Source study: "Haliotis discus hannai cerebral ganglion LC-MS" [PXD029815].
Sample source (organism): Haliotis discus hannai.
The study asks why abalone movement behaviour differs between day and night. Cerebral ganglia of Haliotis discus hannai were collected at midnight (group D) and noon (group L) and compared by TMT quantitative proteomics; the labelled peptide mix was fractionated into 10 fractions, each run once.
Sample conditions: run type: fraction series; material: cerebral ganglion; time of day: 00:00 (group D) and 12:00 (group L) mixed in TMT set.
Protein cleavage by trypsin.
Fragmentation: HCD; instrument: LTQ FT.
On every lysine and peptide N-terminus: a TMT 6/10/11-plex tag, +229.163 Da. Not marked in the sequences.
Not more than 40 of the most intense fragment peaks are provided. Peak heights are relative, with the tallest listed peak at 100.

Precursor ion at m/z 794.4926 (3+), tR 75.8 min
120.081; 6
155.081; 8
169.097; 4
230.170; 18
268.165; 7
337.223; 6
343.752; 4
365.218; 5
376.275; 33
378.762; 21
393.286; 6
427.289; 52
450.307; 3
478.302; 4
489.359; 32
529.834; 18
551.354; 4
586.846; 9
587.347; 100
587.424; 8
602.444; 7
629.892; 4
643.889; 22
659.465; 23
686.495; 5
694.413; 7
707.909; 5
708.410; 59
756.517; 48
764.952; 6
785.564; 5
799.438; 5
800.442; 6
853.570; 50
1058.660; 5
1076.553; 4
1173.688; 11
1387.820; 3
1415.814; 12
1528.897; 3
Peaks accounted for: b7++ at 587.347, b9++ at 708.410, y6++ at 427.289, y6+ at 853.570, y5+ at 756.517, y1+ at 376.275, y2+ at 489.359, y4+ at 659.465, b8++ at 643.889, y5++ at 378.762, whole tag at 230.170, b6++ at 529.834, b9+ at 1415.814, b7+ at 1173.688, b1+ at 587.424, int(PG) at 155.081, int(PGI) at 268.165, y3+ at 602.444, b3++ at 393.286, b10++ at 764.952, b2+ at 686.495, int(LPPG) at 365.218, b3+ at 785.564, b6+ at 1058.660, int(PPGIL) at 478.302, b2++ at 343.752, b10+ at 1528.897, a9+ at 1387.820
Top candidate: KVVGTDDIELPPGILK
Estimated probability: 99%
Molecular formula: C101[13C]12H192N21[15N]3O30; Mass error: +0.4 ppm; Explained intensity: 90%; Source protein: Hemocyanin type 1 (A0A7R6RYX0); Residues: 2886-2901; Order not shown by the fragments: G4-D6